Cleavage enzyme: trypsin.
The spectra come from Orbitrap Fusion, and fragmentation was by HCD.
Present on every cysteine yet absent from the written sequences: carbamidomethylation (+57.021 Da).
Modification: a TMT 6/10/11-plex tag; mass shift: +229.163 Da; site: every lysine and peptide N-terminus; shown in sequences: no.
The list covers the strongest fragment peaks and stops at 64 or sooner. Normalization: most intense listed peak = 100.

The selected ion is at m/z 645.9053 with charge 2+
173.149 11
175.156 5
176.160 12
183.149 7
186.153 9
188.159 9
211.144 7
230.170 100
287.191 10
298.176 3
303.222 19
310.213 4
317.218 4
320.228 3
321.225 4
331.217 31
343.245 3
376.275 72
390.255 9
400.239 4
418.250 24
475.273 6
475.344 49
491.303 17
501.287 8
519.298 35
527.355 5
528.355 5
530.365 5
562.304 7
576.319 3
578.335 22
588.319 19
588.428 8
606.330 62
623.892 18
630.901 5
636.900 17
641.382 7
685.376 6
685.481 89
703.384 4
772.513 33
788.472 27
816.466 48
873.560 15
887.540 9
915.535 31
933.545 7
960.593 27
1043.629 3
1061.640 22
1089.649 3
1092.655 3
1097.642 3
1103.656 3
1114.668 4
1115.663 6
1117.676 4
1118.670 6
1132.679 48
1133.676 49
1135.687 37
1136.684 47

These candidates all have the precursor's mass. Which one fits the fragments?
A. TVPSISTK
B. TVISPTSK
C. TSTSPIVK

Chosen: C (TSTSPIVK).

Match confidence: 99%
Peak assignments:
y1: 376.275
y2: 475.344
y3: 588.428
y4: 685.481
y4 2+: 343.245
y5: 772.513
y6: 873.560
y7: 960.593
b1: 331.217
b2: 418.250
b3: 519.298
b4: 606.330
b5: 703.384
b6: 816.466
b7: 915.535
b2-H2O: 400.239
b3-H2O: 501.287
b4-H2O: 588.319
b5-H2O: 685.376
a1: 303.222
a2: 390.255
a3: 491.303
a4: 578.335
a6: 788.472
a7: 887.540
precursor-H2O 2+: 636.900
int PI-CO: 183.149
int PI: 211.144
int SPI: 298.176
int PIV: 310.213
intact tag: 230.170